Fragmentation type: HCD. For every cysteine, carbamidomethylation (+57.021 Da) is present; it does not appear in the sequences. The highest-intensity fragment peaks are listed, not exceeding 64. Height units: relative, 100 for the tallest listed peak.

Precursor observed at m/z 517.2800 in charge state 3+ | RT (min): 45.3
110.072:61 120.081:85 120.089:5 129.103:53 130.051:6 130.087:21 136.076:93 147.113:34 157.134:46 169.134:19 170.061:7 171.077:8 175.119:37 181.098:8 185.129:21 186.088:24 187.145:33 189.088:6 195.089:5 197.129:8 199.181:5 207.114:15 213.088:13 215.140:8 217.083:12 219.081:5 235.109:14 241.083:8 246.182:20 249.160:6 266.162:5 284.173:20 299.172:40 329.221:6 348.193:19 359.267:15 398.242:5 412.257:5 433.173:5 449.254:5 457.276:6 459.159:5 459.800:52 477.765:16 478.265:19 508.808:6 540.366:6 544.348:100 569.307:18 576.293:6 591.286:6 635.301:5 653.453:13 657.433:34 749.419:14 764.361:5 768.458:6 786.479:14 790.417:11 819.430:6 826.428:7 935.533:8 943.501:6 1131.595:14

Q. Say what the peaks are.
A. [(129.103, "y1-H2O"), (130.087, "y1-NH3"), (136.076, "imm. Y"), (147.113, "y1"), (157.134, "a2"), (185.129, "b2"), (246.182, "y2"), (299.172, "int IGQ"), (329.221, "y6^2"), (348.193, "b3"), (359.267, "y3"), (398.242, "int GQLV"), (412.257, "int IGQL"), (449.254, "y8-H2O^2"), (544.348, "y5"), (635.301, "b6"), (657.433, "y6"), (768.458, "y7-H2O"), (786.479, "y7"), (1131.595, "y10")]

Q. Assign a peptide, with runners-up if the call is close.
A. ALYASEEEIGQLVK
Est. probability: 90%

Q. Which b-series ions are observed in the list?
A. b2, b3 and b6.

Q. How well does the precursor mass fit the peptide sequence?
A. m/z (calc) = 517.2751; error = +9.4 ppm.